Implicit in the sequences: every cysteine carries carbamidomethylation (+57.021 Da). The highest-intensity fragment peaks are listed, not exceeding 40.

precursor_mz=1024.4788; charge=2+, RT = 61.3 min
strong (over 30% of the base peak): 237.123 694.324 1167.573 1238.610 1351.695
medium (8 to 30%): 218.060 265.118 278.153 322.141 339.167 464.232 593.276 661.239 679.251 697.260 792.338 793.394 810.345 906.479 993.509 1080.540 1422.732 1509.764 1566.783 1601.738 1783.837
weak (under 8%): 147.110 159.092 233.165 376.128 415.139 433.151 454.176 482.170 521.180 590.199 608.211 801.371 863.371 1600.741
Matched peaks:
y1 147.110
Imm-W 159.092
int GC 218.060
a2 237.123
b2 265.118
y2 278.153
b3 322.141
int CGSA 376.128
a4 454.176
y3 464.232
b4 482.170
b5-H2O 521.180
y4 593.276
b6-H2O 608.211
b7-H2O 679.251
y5 694.324
b7 697.260
b8-H2O 792.338
y6 793.394
b8 810.345
b9-H2O 863.371
y7 906.479
y8 993.509
y9 1080.540
y10 1167.573
y11 1238.610
y12 1351.695
y13 1422.732
y14 1509.764
y15 1566.783
y17 1783.837
Ranking: {"TYGCGSAIASSSLVTEWMK": "near certain, 99%"}
Mods: only the fixed ones | Elemental formula: C88H138N22O30S2 | Matched intensity: 89% | Neutral mass: 2046.943 Da

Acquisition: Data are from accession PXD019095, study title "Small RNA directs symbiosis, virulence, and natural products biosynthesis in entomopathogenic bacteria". Sample origin: Photorhabdus laumondii. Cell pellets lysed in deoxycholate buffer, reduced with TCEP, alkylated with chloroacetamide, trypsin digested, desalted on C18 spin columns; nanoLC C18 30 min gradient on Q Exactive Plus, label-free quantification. For digestion, trypsin was used.